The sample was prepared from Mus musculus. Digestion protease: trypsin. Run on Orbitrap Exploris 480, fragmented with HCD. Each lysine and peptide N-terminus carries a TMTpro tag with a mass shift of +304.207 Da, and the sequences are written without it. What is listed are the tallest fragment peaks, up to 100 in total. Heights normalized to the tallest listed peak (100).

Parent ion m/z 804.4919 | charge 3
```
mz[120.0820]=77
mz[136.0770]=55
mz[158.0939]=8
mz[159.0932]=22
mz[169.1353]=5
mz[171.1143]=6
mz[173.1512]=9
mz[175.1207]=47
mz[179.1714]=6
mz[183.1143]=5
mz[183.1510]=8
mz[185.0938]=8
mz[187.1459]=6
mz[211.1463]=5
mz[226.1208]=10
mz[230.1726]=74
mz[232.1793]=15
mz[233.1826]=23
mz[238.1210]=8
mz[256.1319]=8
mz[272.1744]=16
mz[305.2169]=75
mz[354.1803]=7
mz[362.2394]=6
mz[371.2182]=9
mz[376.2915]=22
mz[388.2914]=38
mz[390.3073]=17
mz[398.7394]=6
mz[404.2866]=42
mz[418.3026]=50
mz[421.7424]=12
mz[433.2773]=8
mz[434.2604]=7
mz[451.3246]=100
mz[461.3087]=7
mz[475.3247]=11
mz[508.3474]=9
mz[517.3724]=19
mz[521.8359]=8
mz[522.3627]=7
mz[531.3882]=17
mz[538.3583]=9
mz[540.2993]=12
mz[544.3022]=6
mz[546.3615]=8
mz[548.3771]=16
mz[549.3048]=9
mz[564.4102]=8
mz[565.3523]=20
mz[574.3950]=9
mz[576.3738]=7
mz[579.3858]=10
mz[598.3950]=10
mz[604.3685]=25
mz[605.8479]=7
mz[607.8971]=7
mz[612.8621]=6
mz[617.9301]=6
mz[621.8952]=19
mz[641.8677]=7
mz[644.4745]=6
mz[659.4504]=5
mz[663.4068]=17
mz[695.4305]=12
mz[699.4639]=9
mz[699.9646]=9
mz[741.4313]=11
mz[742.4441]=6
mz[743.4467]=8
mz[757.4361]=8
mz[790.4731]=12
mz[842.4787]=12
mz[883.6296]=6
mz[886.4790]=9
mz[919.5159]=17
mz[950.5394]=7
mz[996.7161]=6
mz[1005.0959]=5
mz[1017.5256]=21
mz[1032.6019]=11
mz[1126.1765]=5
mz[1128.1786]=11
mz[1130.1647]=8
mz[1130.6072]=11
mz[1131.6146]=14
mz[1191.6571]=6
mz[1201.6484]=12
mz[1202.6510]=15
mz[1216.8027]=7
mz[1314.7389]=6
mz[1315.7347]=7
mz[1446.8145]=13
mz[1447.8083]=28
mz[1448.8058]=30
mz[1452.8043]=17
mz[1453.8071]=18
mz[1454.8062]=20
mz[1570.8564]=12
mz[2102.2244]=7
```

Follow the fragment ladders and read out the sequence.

Neutral mass 2410.454 Da (precursor m/z 804.4919, 3+).

y series (read from the C-terminus; start 19.018, water plus a proton):
y1 451.3246: +432.3068 = K(+304.21)
y2 883.6296: +432.3050 = K(+304.21)
y3 996.7161: +113.0865 = L/I
y5 1216.8027: +220.0866 = a gap (could be G + Y, in either order)
The whole peptide (MH+) lies 1194.66 above the last y ion, matching a gap of unknown composition

The b-ion series, read from the N-terminus, with a start of 1.007 (one proton):
b1 404.2866: +403.2793 = V with the terminal +304.21
b2 517.3724: +113.0858 = L/I
b3 574.3950: +57.0226 = G
b5 790.4731: +216.0781 = a gap (could be C + L/I, or D + T, or E + S, in either order)
b6 919.5159: +129.0428 = E
b7 1032.6019: +113.0860 = L/I

The complement of y 1216.8027 lies 163.06 from b 1032.6019: Y

Together the steps give VLG(216.0781 Da)ELY(220.0866 Da)LKK, with each open stretch written as its mass. L stands for leucine or isoleucine, which have the same mass.

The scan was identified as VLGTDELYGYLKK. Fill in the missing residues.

The gap of 216.0781 is TD, calculated 216.075.
The gap of 220.0866 is GY, calculated 220.085.
Its calculated mass is 2410.429 Da, and the precursor gives 2410.454.

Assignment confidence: 99%
Ion assignments: 451.3246: y1, 305.2169: cleaved tag, 136.0770: imm(Y), 404.2866: b1, 376.2915: a1, 517.3724: b2, 919.5159: b6, 790.4731: b5, 1032.6019: b7, 574.3950: b3, 1216.8027: y5, 883.6296: y2, 996.7161: y3